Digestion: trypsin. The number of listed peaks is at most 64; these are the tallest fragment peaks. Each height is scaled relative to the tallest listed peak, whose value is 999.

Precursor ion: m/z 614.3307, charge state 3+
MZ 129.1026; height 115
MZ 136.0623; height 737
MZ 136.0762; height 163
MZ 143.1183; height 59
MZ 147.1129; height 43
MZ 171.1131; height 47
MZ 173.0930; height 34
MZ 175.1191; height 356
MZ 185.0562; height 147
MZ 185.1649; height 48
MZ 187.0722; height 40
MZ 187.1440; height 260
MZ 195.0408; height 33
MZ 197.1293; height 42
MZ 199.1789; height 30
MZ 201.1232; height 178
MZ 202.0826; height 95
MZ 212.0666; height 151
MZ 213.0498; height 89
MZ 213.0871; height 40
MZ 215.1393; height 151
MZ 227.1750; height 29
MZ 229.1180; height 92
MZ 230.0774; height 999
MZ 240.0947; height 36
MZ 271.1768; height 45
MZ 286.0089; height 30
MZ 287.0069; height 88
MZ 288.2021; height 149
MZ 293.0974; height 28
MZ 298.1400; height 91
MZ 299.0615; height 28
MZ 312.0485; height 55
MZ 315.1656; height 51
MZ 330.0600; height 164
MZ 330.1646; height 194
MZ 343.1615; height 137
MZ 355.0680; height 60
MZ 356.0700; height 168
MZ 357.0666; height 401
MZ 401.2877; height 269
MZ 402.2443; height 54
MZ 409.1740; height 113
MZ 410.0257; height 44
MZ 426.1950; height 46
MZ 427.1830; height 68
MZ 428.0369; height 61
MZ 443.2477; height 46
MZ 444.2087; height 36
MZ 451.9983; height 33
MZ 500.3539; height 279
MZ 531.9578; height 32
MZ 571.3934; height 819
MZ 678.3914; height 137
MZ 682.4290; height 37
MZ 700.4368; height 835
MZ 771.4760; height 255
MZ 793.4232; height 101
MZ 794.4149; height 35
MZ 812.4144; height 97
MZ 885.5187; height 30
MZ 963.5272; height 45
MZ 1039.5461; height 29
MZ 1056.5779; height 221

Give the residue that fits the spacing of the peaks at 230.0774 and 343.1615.
A gap of 113.0841 fits leucine or isoleucine (L/I), residue mass 113.0841.

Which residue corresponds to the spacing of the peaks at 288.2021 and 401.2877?
The distance between the peaks is 113.0856, which fits the residue mass of leucine or isoleucine (L/I), 113.0841.

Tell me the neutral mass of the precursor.
M = (m/z − 1.00728) × 3 = 1839.970 Da.

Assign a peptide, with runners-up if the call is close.
DNITLDLGNNAEAVILR
Confidence in the match: confident, 99%

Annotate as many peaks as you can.
175.1191 (y1), 288.2021 (y2), 401.2877 (y3), 500.3539 (y4), 571.3934 (y5), 700.4368 (y6), 771.4760 (y7), 885.5187 (y8), 1056.5779 (y10), 230.0774 (b2), 343.1615 (b3), 444.2087 (b4), 271.1768 (y2-NH3), 682.4290 (y6-H2O), 1039.5461 (y10-NH3), 212.0666 (b2-H2O), 213.0498 (b2-NH3), 426.1950 (b4-H2O), 427.1830 (b4-NH3), 202.0826 (a2), 315.1656 (a3), 143.1183 (int. LG-CO), 171.1131 (int. LG), 187.1440 (int. IT-CO), 197.1293 (int. IT-H2O), 199.1789 (int. IL-CO), 201.1232 (int. LD-CO), 215.1393 (int. IT), 227.1750 (int. IL), 229.1180 (int. LD), 330.1646 (int. TLD), 443.2477 (int. ITLD)

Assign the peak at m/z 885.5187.
Identity of m/z 885.5187: y8 - the last 8 residues (NAEAVILR), charge 1+.

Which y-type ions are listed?
y1, y2, y3, y4, y5, y6, y7, y8 and y10.